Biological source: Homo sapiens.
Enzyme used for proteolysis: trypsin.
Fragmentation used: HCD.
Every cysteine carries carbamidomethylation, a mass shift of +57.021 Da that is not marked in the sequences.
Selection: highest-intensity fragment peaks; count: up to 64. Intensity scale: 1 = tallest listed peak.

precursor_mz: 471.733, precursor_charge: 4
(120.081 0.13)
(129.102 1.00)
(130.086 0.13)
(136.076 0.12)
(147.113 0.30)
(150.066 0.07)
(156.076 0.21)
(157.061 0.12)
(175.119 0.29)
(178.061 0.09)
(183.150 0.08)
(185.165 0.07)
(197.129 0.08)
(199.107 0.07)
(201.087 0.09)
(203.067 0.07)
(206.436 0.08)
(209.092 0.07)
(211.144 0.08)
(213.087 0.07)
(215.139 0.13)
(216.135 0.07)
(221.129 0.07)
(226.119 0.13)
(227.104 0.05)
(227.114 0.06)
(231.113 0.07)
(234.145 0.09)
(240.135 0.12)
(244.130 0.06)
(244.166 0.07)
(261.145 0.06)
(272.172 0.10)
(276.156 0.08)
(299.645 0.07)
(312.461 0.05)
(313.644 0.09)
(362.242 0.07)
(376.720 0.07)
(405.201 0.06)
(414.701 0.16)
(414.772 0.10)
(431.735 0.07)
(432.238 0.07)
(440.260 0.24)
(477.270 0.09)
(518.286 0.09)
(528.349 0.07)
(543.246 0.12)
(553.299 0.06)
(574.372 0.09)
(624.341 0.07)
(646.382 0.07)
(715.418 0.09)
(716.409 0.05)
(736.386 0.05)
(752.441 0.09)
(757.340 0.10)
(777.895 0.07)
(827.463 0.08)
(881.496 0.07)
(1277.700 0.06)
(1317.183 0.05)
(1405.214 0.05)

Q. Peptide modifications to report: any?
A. Yes, this peptide has oxidation on M6.

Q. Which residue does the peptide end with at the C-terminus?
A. Lysine (K).

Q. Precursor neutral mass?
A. Taking the proton mass 1.00728 off the m/z and then multiplying by 4 gives 1882.903 Da.

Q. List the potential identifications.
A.
1) SDKPDM[Oxidation]AEIEKFDKSK, 0.99

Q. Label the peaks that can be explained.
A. 147.11 y1 +K, 234.15 y2 +S, 362.24 y3 +K, 477.27 y4 +D, 624.34 y5 +F, 752.44 y6 +K, 376.72 y6^2, 203.07 b2 +SD, 543.25 b5 +KPD, 129.10 y1-18, 130.09 y1-17, 216.14 y2-18, 432.24 y7-18^2, 553.30 y9-18^2, 120.08 immonium F

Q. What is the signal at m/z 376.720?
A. The peak at m/z 376.720 is the ion y6^2, which here means the last 6 residues (KFDKSK), charge 2+.

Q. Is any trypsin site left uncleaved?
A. 2, C-terminal to K11 and K14.

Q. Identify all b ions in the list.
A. b2 and b5.

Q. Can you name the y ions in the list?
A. y1, y2, y3, y4, y5 and y6.